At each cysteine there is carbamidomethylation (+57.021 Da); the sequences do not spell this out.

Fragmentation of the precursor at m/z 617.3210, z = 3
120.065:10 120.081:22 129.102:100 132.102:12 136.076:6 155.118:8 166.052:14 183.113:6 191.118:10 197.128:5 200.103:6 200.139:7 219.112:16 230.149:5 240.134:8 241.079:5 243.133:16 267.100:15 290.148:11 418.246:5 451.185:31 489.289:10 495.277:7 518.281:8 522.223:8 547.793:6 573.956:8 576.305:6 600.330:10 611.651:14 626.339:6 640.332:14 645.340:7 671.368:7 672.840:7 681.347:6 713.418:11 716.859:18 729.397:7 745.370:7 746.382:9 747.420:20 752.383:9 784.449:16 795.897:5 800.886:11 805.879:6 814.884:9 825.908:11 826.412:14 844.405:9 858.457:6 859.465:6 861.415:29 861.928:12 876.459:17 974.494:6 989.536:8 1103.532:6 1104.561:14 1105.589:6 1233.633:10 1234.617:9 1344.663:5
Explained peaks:
132.102: y1 +L
518.281: y4 +KEE
747.420: y6 +KT
876.459: y7 +E
989.536: y8 +L
495.277: y8++
1104.561: y9 +D
1233.633: y10 +E
681.347: y11++ +Q
716.859: y12++ +A
752.383: y13++ +A
825.908: y14++ +F
200.139: b2 +KA
418.246: b4 +FA
489.289: b5 +A
746.382: b7 +QE
861.415: b8 +D
974.494: b9 +L
1103.532: b10 +E
243.133: y2-H2O
858.457: y7-H2O
1344.663: y11-NH3
672.840: y11-NH3++
183.113: b2-NH3
611.651: precursor-NH3+++
290.148: internal AFA
120.081: F immonium
826.412: y14++ isotope
859.465: y7-H2O isotope
Putative peptide: KAFAAQEDLEKTKEEL - 99%
Modified residues: none
Molecular formula: C81H132N20O29
Calculated monoisotopic mass: 1848.9469 Da
Mass error: -3.1 ppm
Explained intensity: 43%
Bonds covered: 11 of 15
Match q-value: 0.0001
Protein: Radixin (RDX, P35241)
Residues: 448-463
Precursor neutral mass: 1848.941 Da
Order taken from the database: K1-A2, K11-T12, K13-E15

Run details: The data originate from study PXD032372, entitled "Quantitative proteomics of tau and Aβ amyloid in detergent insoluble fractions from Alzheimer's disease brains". Sample species: Homo sapiens. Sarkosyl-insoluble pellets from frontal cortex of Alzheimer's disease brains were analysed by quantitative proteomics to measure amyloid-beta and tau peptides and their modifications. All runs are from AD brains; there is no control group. Conditions of this sample: material: frontal cortex; clinical group: Alzheimer's disease. The proteins underwent Lys-N digestion. Peptides were fragmented with HCD and the spectra were recorded on Orbitrap Eclipse.